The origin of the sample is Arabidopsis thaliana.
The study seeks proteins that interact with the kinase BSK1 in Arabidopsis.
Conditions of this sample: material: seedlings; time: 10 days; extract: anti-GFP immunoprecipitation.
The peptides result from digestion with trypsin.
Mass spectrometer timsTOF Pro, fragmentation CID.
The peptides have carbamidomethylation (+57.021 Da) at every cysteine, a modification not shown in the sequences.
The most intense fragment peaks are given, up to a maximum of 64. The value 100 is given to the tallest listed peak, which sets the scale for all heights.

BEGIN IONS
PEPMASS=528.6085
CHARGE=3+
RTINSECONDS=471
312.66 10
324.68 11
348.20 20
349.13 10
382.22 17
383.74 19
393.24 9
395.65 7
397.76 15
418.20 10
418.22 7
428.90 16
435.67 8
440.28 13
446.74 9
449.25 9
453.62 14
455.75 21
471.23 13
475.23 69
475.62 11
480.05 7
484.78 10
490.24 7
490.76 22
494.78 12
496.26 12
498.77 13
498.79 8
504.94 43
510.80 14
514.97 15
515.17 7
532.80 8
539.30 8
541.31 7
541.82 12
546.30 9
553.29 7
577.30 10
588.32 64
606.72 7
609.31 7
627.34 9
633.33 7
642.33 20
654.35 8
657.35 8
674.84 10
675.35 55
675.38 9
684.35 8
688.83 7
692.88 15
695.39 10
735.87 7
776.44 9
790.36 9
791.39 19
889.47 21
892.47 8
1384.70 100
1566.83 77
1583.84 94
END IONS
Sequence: AKTHEKVDSLGENR
Probability: 99%
Formula: C65H110N22O24
Calculated mass: 1582.8063 Da
Intensity explained: 47%
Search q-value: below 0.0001
Precursor neutral mass: 1582.804 Da
Labelled peaks: 348.20 = b(6)++, 418.20 = y(3)+, 446.74 = b(8)-NH3++, 475.23 = y(4)+, 490.24 = b(9)-NH3++, 496.26 = internal KTHE, 498.77 = b(9)++, 546.30 = b(10)-H2O++, 588.32 = y(5)+, 633.33 = y(11)-H2O++, 642.33 = y(11)++, 657.35 = y(6)-H2O+, 675.35 = y(6)+, 684.35 = y(12)-NH3++, 695.39 = b(6)+, 776.44 = b(7)-H2O+, 790.36 = y(7)+, 892.47 = b(8)-NH3+, 1384.70 = y(12)+, 1583.84 = parent+